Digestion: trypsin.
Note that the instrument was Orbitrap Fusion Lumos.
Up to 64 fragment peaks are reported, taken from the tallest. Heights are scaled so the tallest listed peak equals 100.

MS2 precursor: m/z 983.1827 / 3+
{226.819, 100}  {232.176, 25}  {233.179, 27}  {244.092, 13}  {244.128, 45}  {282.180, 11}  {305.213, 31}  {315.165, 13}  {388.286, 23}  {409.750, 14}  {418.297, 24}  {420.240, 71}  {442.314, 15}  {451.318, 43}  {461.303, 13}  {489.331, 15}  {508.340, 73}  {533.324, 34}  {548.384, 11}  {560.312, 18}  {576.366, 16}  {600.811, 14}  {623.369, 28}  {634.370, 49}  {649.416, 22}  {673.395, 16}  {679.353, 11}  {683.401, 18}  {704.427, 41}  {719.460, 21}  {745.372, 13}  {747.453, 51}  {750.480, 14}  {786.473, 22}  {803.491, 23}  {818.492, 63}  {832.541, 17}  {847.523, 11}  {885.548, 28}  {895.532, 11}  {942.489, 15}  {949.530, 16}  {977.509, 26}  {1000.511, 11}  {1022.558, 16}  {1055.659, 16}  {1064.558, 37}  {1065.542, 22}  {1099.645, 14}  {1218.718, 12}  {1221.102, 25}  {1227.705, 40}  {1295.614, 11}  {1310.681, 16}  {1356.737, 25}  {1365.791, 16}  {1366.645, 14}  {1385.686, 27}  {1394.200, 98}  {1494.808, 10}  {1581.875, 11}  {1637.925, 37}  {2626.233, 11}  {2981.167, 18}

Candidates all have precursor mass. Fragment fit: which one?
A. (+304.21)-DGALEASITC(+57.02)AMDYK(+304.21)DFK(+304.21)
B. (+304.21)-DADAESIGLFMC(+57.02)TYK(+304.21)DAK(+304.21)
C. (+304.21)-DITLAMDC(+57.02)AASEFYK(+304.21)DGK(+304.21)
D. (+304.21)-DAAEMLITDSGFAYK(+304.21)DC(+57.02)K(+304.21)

C fits best. Matched b and y ions: 3 for A, 2 for B, 18 for C and 2 for D.

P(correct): 99%
Ion assignments:
mz,ion
451.318,y1
508.340,y2
623.369,y3
1055.659,y4
1218.718,y5
1365.791,y6
683.401,y6 2+
1581.875,y8
942.489,y11 2+
420.240,b1
533.324,b2
634.370,b3
747.453,b4
818.492,b5
949.530,b6
1064.558,b7
1295.614,b9
1366.645,b10
719.460,a4
977.509,p-NH3 3+
305.213,intact tag